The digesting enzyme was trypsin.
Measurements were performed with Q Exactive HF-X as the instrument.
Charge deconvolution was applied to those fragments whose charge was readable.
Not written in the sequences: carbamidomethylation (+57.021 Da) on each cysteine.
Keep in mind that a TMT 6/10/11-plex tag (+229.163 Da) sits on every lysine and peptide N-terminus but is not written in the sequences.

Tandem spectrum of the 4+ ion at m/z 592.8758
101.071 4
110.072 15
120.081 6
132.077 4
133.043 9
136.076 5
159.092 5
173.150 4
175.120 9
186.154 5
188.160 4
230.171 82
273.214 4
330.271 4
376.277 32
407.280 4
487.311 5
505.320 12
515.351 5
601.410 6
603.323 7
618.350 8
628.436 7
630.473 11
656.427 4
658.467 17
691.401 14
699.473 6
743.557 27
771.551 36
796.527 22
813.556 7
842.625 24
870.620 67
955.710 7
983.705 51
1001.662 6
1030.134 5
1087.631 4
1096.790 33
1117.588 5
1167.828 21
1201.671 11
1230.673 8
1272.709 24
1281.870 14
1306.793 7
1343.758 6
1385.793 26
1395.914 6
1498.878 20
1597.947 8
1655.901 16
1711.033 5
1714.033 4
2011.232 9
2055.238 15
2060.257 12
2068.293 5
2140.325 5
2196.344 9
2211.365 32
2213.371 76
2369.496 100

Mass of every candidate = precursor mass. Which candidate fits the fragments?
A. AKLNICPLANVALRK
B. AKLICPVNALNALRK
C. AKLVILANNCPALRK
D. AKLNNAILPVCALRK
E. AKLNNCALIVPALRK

C fits best.

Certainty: 99%
Fragment matches: 230.17 [tag ion], 870.62 [b4], 983.71 [b5], 771.55 [b3], 1096.79 [b6], 376.28 [y1], 743.56 [a3], 1385.79 [y10], 1272.71 [y9], 842.63 [a4], 796.53 [y5-NH3], 1167.83 [b7], 1498.88 [y11], 658.47 [b2], 1281.87 [b8], 1201.67 [y8], 630.47 [a2], 133.04 [immonium C(cam)], 1597.95 [y12], 813.56 [y5], 628.44 [y3-NH3], 955.71 [a5], 699.47 [y4-NH3], 1395.91 [b9], 515.35 [y2-NH3], 2068.29 [y14], 1711.03 [y13], 1087.63 [y7], 407.28 [y5(2+)], 273.21 [a1]